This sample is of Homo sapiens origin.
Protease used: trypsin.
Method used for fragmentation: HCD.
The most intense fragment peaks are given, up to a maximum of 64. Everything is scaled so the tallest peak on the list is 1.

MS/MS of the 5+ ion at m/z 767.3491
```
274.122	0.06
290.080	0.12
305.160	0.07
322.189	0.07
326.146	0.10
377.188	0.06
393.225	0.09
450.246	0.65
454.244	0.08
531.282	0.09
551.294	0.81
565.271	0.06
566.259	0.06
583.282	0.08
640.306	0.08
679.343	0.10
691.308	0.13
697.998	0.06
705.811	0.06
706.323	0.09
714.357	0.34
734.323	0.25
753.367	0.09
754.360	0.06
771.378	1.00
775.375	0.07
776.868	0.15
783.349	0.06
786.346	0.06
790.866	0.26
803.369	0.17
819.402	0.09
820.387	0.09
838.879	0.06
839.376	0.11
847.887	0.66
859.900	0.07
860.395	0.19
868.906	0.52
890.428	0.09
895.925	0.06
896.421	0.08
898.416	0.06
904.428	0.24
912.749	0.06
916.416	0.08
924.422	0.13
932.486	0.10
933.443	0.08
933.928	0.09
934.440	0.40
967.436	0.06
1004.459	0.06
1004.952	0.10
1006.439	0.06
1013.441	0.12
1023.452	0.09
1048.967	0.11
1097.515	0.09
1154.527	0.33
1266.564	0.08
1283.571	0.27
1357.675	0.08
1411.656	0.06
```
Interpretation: (+43.01)-KDSSLC(+57.02)KLC(+57.02)MGSGLNLC(+57.02)EPNNKEGYYGYTGAFR (prob. 0.98)
Modified residues: carbamylation on the N-terminus, carbamidomethylation on C6, carbamidomethylation on C9 and carbamidomethylation on C17
Explained intensity: 75%
Protein: Serotransferrin (TF, P02787)
Protein's organism: Homo sapiens
Order not shown by the fragments: K1-M10, G11-S12, G13-L14, C17-E18, F32-R33
Ions assigned: 274.122 (internal-LC(+57.02)), 290.080 (internal-C(+57.02)E), 305.160 (y2-NH3), 322.189 (y2), 326.146 (internal-PNN), 377.188 (y7-H2O^2), 393.225 (y3), 450.246 (y4), 454.244 (internal-PNNK), 551.294 (y5), 583.282 (internal-PNNKE), 640.306 (internal-PNNKEG), 705.811 (b12^2), 714.357 (y6), 753.367 (y7-H2O), 771.378 (y7), 790.866 (b14^2), 820.387 (y14^2), 838.879 (b15-H2O^2), 839.376 (b15-NH3^2), 847.887 (b15^2), 859.900 (y15-H2O^2), 860.395 (y15-NH3^2), 868.906 (y15^2), 904.428 (b16^2), 912.749 (b24^3), 924.422 (y16-H2O^2), 934.440 (y8), 1013.441 (y17^2), 1048.967 (b18^2), 1097.515 (y9), 1154.527 (y10), 1266.564 (b10), 1283.571 (y11), 1411.656 (y12)